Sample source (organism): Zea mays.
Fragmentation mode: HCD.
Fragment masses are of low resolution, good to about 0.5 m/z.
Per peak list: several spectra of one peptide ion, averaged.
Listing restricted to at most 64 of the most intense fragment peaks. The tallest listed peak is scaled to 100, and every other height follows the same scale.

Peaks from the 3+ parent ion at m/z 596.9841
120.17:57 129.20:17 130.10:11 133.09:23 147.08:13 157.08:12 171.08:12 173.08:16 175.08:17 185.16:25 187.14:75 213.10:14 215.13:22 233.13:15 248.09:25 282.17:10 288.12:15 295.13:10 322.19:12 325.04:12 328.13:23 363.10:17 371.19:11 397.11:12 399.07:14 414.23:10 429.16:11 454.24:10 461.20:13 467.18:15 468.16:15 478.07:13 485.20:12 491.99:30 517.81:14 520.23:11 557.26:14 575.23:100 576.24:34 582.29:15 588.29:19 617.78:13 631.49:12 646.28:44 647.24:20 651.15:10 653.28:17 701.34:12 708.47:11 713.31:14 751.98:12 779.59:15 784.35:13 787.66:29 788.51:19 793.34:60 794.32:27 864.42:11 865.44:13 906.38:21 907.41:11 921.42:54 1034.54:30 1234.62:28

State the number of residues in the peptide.
A total of 17 residues.

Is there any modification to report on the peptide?
No, none to report.

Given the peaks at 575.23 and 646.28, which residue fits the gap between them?
Delta = 71.05; match: alanine (A) (residue mass 71.04).

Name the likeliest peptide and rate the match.
ISVQGIDAVLFAPDDTK (confidence 99%)

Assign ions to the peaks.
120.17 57 imm. F
129.20 17 ?
130.10 11 ?
133.09 23 ?
147.08 13 y1
157.08 12 ?
171.08 12 ?
173.08 16 a2
175.08 17 ?
185.16 25 ?
187.14 75 ?
213.10 14 ?
215.13 22 ?
233.13 15 ?
248.09 25 y2
282.17 10 b3-H2O
288.12 15 y5++
295.13 10 ?
322.19 12 ?
325.04 12 ?
328.13 23 ?
363.10 17 y3
371.19 11 ?
397.11 12 y7++
399.07 14 ?
414.23 10 ?
429.16 11 ?
454.24 10 ?
461.20 13 ?
467.18 15 b5-H2O
468.16 15 ?
478.07 13 y4
485.20 12 b5
491.99 30 ?
517.81 14 ?
520.23 11 ?
557.26 14 ?
575.23 100 y5
576.24 34 y5 isotope
582.29 15 ?
588.29 19 ?
617.78 13 ?
631.49 12 ?
646.28 44 y6
647.24 20 y6 isotope
651.15 10 ?
653.28 17 y12++
701.34 12 ?
708.47 11 ?
713.31 14 b7
751.98 12 ?
779.59 15 ?
784.35 13 b8
787.66 29 ?
788.51 19 ?
793.34 60 y7
794.32 27 y7 isotope
864.42 11 ?
865.44 13 b9-H2O
906.38 21 y8
907.41 11 y8 isotope
921.42 54 ?
1034.54 30 ?
1234.62 28 ?

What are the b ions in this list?
b5, b7 and b8.

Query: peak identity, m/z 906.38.
m/z 906.38 is due to y8, that is, the last 8 residues (LFAPDDTK), charge 1+.